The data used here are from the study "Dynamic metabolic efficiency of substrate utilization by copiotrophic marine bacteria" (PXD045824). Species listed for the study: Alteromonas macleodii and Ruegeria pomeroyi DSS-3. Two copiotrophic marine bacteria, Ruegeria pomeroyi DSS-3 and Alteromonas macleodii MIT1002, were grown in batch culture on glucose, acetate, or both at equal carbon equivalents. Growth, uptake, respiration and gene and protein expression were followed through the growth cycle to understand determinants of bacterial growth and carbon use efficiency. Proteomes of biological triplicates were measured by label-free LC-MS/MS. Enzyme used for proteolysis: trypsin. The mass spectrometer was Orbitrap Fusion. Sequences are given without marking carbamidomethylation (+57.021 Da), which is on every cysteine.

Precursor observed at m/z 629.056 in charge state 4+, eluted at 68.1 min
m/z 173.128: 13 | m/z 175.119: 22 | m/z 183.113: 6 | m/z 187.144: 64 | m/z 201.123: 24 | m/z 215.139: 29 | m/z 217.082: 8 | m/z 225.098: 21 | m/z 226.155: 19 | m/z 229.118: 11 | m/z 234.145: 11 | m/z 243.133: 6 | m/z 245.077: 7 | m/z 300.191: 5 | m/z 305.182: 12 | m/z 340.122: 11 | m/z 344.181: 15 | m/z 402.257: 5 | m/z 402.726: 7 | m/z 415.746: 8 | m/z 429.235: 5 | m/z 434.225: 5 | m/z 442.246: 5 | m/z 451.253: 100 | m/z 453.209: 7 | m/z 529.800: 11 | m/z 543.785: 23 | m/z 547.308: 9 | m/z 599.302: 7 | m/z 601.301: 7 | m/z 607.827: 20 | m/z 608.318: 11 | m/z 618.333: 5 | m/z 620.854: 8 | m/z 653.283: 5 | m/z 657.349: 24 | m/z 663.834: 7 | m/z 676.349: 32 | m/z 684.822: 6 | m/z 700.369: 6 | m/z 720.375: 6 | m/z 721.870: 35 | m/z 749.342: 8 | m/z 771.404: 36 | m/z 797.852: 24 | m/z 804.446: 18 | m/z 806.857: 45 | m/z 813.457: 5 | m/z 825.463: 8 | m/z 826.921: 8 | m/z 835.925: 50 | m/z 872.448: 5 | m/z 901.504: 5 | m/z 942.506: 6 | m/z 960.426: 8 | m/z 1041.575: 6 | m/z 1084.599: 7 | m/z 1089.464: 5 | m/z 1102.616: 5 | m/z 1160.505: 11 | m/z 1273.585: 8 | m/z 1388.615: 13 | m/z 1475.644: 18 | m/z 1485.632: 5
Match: HSDIAELRDTTEEDPKELEASK
Est. probability: 0.99
Elemental formula: C104H169N29O43; Cleavages seen: 13 of 21; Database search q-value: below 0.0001; Species: Ruegeria pomeroyi; Measured neutral mass: 2512.195 Da; Stretches of unproven order: H1-S2, A5-E6, L7-E12, S21-K22
Labelled peaks:
- b2, 225.098
- y2, 234.145
- y3, 305.182
- b3, 340.122
- y7^2, 402.726
- y4, 434.225
- y8-18^2, 442.246
- y8^2, 451.253
- b4, 453.209
- y5, 547.308
- b6, 653.283
- y6, 676.349
- b12^2, 684.822
- b13^2, 749.342
- b14-18^2, 797.852
- y7, 804.446
- b14^2, 806.857
- y8, 901.504
Probable second peptide in the scan: TVVELVSEARR, charge 2, m/z 629.86; its peaks: y1 175.119, b2 201.123, b3 300.191, y3 402.257, b4 429.235, y5 618.333, b10 1084.599